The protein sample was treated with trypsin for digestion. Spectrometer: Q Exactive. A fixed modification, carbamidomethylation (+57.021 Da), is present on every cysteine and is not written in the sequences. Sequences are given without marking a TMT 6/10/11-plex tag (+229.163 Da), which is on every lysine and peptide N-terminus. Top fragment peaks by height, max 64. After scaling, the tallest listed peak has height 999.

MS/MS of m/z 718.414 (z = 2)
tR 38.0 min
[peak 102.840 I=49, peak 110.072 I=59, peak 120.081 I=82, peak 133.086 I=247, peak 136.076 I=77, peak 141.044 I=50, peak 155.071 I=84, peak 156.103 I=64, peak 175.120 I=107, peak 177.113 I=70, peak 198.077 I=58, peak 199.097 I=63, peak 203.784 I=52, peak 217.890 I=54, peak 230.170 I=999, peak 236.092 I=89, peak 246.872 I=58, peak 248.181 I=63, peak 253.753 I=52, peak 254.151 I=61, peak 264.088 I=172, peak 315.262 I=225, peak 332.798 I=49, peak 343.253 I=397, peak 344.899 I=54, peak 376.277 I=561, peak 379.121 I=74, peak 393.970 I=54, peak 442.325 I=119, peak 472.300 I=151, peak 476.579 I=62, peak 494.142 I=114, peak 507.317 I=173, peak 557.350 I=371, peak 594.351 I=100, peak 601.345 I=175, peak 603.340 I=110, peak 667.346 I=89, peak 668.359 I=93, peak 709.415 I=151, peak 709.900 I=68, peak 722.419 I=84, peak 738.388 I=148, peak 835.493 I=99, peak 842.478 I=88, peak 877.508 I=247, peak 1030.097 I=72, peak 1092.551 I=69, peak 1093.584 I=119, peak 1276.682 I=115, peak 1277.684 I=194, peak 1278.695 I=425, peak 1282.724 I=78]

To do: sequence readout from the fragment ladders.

Precursor (2+) at m/z 718.414: neutral mass 1434.813 Da.

For the y series, read from the C-terminus and start from water plus a proton (19.018):
y1 376.277: +357.259 = K(+229.16)
y2 507.317: +131.040 = M
y3 594.351: +87.034 = S
y4 722.419: +128.068 = Q
y5 835.493: +113.074 = L/I
y7 1093.584: +258.091 = perhaps E + E
Remaining mass between the last y ion and MH+: 342.24 = L/I with the terminal +229.16

b ladder (N-terminus first), start = proton (1.007):
b1 343.253: +342.246 = L/I with the terminal +229.16
b2 472.300: +129.047 = E
b3 601.345: +129.045 = E
b5 842.478: +241.133 = possibly L/I + Q (order not shown)
Going from the last b ion to the whole peptide (MH+ minus water): 575.33 = residues left unassigned

The peptide comes out as LEELQSMK, calculated mass 1434.816 Da. Caveat: nothing in these steps tells L from I.

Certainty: 0.99
Assignments:
ion	m/z
y1	376.277
y2	507.317
y3	594.351
y4	722.419
y5	835.493
y7	1093.584
b1	343.253
b2	472.300
b3	601.345
b5	842.478
a1	315.262
p-H2O^2	709.415
p-NH3^2	709.900
whole tag	230.170